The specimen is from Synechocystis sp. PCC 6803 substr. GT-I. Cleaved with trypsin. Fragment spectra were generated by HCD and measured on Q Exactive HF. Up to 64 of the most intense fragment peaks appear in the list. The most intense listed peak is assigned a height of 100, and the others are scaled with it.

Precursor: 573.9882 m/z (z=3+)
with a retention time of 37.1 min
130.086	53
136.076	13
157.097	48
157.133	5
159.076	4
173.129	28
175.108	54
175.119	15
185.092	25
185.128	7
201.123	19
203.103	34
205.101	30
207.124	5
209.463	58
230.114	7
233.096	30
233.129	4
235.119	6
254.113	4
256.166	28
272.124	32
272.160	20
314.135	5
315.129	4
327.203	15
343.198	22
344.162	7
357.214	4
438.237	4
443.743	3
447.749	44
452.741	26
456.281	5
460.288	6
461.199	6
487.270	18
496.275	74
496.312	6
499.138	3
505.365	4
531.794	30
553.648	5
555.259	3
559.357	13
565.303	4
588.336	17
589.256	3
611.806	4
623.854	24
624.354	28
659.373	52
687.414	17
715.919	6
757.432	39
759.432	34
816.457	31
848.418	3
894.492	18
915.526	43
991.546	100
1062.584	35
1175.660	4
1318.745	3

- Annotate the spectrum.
  157.133 internal-LA-CO
173.129 internal-SL-CO
175.108 a2
175.119 y1
185.092 b2-H2O
185.128 internal-LA
201.123 internal-SL
203.103 b2
207.124 internal-PH-CO
235.119 internal-PH
256.166 internal-LAA
272.124 b3-H2O
272.160 internal-SLA
327.203 internal-AAIA
343.198 internal-SLAA
447.749 y8++
496.275 y9++
531.794 y10++
588.336 y11++
623.854 y12++
624.354 y12++ 13C
659.373 y13++
715.919 y14++
757.432 y7
759.432 y15++
894.492 y8
991.546 y9
1062.584 y10
1175.660 y11

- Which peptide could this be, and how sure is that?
  1) TTSLAAIAPHGGQLINR | 99%